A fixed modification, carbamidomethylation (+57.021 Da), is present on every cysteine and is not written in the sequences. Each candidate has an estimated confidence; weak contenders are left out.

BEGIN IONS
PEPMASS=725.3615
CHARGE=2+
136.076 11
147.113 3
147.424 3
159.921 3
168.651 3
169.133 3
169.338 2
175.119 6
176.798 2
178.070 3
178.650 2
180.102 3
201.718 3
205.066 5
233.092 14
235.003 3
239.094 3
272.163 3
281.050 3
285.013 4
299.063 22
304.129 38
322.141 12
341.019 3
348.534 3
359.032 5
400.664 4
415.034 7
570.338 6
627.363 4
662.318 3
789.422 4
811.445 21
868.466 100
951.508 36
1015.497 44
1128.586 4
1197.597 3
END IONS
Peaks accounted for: {"136.076": "immonium Y", "175.119": "y1", "205.066": "internal-M[Oxidation]G", "233.092": "b2-H2O", "272.163": "internal-SAL", "304.129": "b3-H2O", "322.141": "b3", "570.338": "y6", "627.363": "y7", "662.318": "b7-CH4SO", "811.445": "y9", "868.466": "y10", "951.508": "y11-CH4SO", "1015.497": "y11", "1128.586": "y12"}
Sequence: YSALM[Oxidation]GSPGPGGLAR (secure)
Chemical formula: C62H100N18O20S; Monoisotopic mass: 1448.7082 Da; Precursor error: +0.2 ppm; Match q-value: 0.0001; Source protein: Protein hairless (LOC113505028, A0A7E5WRU8); Protein positions: 426-440; Organism: Trichoplusia ni; Precursor neutral mass: 1448.708 Da

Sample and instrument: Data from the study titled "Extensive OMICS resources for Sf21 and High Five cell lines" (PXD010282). Species listed for the study: Spodoptera frugiperda and Trichoplusia ni. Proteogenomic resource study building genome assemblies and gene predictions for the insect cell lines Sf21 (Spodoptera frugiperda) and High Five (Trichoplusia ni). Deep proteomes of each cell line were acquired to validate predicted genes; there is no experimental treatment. Experimental condition: strain: High Five; material: cells; extract: tryptic peptides, high pH reversed-phase prefractionated; method: MaxQuant Andromeda peak list, HCD FTMS. The protease here was trypsin. Where isotope peaks gave a fragment's charge, it was converted to its singly charged m/z.